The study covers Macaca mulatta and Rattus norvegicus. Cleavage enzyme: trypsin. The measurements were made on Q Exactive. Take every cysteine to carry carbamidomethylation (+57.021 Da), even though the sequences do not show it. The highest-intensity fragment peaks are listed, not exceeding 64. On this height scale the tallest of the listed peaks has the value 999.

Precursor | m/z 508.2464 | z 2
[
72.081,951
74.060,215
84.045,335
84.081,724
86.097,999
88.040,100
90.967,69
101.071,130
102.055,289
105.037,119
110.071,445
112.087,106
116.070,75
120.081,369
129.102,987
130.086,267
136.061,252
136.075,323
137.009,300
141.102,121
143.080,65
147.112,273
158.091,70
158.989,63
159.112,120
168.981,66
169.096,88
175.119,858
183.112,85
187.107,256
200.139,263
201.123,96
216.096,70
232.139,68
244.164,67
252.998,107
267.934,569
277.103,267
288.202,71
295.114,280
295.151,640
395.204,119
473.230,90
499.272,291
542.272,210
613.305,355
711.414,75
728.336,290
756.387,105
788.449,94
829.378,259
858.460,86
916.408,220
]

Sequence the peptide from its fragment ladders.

A neutral mass of 1014.478 Da follows from the precursor at m/z 508.2464 with charge 2+.

y series, reading in from the C-terminus, initial value water plus a proton (19.018):
y1 175.119: +156.101 = R
y2 232.139: +57.020 = G
y3 395.204: +163.065 = Y
y4 542.272: +147.068 = F
y5 613.305: +71.033 = A
y6 728.336: +115.031 = D
y7 829.378: +101.042 = T
y8 916.408: +87.030 = S
End of the y ladder to MH+: 99.08 = V

It matches VSTDAFYGR, which is 1014.477 Da by calculation.

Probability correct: 0.99
Annotation: immonium V = 72.081, y1+ = 175.119, immonium F = 120.081, y5+ = 613.305, immonium Y = 136.075, y6+ = 728.336, y7+ = 829.378, b2+ = 187.107, y8+ = 916.408, immonium T = 74.060, y4+ = 542.272, a2+ = 159.112, y3+ = 395.204, immonium R-NH3 = 112.087, immonium D = 88.040, b2-H2O+ = 169.096, y1-NH3+ = 158.091, y2+ = 232.139